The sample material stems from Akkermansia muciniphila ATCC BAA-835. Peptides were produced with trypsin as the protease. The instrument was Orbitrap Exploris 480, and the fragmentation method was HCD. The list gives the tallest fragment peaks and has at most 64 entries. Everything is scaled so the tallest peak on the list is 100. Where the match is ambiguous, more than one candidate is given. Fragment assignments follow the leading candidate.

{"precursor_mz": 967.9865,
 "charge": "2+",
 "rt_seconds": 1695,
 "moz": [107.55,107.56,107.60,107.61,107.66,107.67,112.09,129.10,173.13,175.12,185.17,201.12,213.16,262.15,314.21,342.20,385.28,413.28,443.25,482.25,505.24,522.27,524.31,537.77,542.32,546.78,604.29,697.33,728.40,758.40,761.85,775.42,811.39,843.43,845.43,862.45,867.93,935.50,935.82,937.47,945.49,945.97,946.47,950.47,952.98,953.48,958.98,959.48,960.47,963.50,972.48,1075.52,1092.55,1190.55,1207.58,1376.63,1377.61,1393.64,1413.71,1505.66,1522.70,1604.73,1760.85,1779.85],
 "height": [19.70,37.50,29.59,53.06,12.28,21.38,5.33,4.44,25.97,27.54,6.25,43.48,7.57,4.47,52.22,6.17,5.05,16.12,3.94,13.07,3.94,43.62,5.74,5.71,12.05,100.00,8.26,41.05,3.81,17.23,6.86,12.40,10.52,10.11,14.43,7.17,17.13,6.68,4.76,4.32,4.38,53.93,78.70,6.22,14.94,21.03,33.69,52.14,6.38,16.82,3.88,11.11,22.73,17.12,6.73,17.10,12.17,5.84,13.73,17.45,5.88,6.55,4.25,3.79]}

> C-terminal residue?
Arginine, R.

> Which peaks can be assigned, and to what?
175.12 y_1 +R | 262.15 y_2 +S | 522.27 y_4 +PY | 775.42 y_6 +PR | 862.45 y_7 +S | 963.50 y_8 +T | 482.25 y_8^2 | 1092.55 y_9 +E | 546.78 y_9^2 | 1207.58 y_10 +D | 604.29 y_10^2 | 697.33 y_11^2 +W | 1522.70 y_12 +E | 761.85 y_12^2 | 811.39 y_13^2 +V | 867.93 y_14^2 +L | 201.12 b_2 +TV | 314.21 b_3 +L | 413.28 b_4 +V | 542.32 b_5 +E | 728.40 b_6 +W | 843.43 b_7 +D | 972.48 b_8 +E | 1413.71 b_12 | 1760.85 b_15 +PYS | 505.24 y_4-NH3 | 758.40 y_6-NH3 | 845.43 y_7-NH3 | 945.49 y_8-H2O | 946.47 y_8-NH3 | 1075.52 y_9-NH3 | 537.77 y_9-H2O^2 | 1190.55 y_10-NH3 | 1376.63 y_11-NH3 | 1505.66 y_12-NH3 | 1604.73 y_13-NH3 | 524.31 b_5-H2O | 173.13 a_2 | 385.28 a_4 | 958.98 p-H2O^2 | 185.17 VL-CO internal | 213.16 VL internal | 342.20 LVE internal | 112.09 imm(R-NH3) | 959.48 p-H2O^2+i

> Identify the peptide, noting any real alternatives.
1. TVLVEWDETSPRPYSR | near certain, 99%

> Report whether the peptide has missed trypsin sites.
Count: 0.

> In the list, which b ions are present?
b2, b3, b4, b5, b6, b7, b8, b12 and b15.

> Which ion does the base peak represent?
The annotation at m/z 546.78 is y_9^2, which stands for the last 9 residues (ETSPRPYSR), charge 2+.